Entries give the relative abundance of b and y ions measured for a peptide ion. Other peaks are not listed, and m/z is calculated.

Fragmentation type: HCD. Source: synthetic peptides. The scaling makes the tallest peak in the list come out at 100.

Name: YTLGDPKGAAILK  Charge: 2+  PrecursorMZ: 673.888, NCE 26
147.113	23	y1
260.197	27	y2
265.118	30	b2
399.266	18	y8²⁺
444.318	3	y4
485.290	11	y10²⁺
541.832	66	y11²⁺
544.293	2	b11²⁺
550.251	36	b5
572.377	6	y6
592.356	31	y12²⁺
797.524	100	y8
912.551	13	y9
969.573	34	y10
974.494	16	b10
1082.657	22	y11
1087.578	34	b11
1200.662	19	b12

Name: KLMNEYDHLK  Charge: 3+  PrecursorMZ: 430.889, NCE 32
147.113	88	y1
199.132	16	y3²⁺
242.186	32	b2
256.645	6	y4²⁺
260.197	46	y2
338.177	15	y5²⁺
373.227	25	b3
397.256	74	y3
459.719	6	y7²⁺
512.283	100	y4
516.234	7	b8²⁺
525.240	8	y8²⁺
572.776	2	b9²⁺
581.782	6	y9²⁺
616.312	27	b5
675.346	69	y5
804.389	29	y6
894.403	9	b7
918.432	49	y7
1031.462	3	b8
1049.472	12	y8

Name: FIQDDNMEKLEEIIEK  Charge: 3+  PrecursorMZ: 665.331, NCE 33
147.113	80	y1
261.160	68	b2
276.155	66	y2
389.239	37	y3
501.298	9	y8²⁺
502.324	16	y4
565.819	7	y9²⁺
631.339	13	y10²⁺
688.361	19	y11²⁺
745.874	31	y12²⁺
760.409	29	y6
803.377	58	b13²⁺
803.387	58	y13²⁺
859.919	54	b14²⁺
867.417	100	y14²⁺
873.493	35	y7
923.959	27	y15²⁺
924.440	22	b15²⁺
1001.588	16	y8
1130.630	16	y9
1261.671	5	y10

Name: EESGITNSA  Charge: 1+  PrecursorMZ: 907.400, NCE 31
177.087	27	y2
259.092	41	b2
392.178	49	y4
403.146	100	b4
516.230	37	b5

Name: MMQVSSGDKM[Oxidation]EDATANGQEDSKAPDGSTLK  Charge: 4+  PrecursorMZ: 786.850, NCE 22
147.113	2	y1
263.088	26	b2
391.147	43	b3
490.215	25	b4
502.275	3	y10²⁺
505.298	4	y5
516.250	2	y15³⁺
556.233	3	b10²⁺
573.611	3	y17³⁺
577.247	7	b5
597.290	3	y18³⁺
620.754	10	b11²⁺
678.267	16	b12²⁺
688.339	3	y13²⁺
713.786	14	b13²⁺
716.849	26	y14²⁺
727.659	4	y21³⁺
764.310	15	b14²⁺
770.357	5	y22³⁺
773.871	35	y15²⁺
788.415	4	y8
799.828	6	b15²⁺
808.699	2	y23³⁺
809.389	41	y16²⁺
827.706	14	y24³⁺
856.717	31	y25³⁺
859.913	36	y17²⁺
885.728	100	y26³⁺
895.432	25	y18²⁺
918.751	61	y27³⁺
952.945	14	y19²⁺
961.437	62	y28³⁺
964.423	3	b9
1003.542	2	y10
1005.117	10	y29³⁺
1017.467	8	y20²⁺

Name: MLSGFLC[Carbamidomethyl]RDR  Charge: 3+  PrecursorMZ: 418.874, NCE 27
175.119	6	y1
245.132	4	b2
290.146	1	y2
332.164	1	b3
360.185	1	y5²⁺
433.719	1	y6²⁺
462.229	7	y7²⁺
483.238	1	b8²⁺
505.745	100	y8²⁺
562.287	50	y9²⁺
606.278	1	y4
719.362	1	y5

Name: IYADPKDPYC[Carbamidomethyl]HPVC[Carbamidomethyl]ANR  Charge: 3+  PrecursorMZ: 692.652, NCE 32
175.119	7	y1
277.155	39	b2
348.192	8	b3
358.679	19	y6²⁺
360.199	5	y3
427.208	8	y7²⁺
463.219	14	b4
507.224	7	y8²⁺
520.230	15	y4
588.755	3	y9²⁺
619.298	9	y5
637.282	87	y10²⁺
694.795	19	y11²⁺
716.351	100	y6
758.843	10	y12²⁺
803.393	25	b7
807.369	97	y13²⁺
853.410	19	y7
864.883	6	y14²⁺
900.401	21	y15²⁺
981.933	2	y16²⁺
1013.440	9	y8
1063.510	3	b9
1176.504	3	y9
1223.540	7	b10
1273.557	16	y10
1388.583	2	y11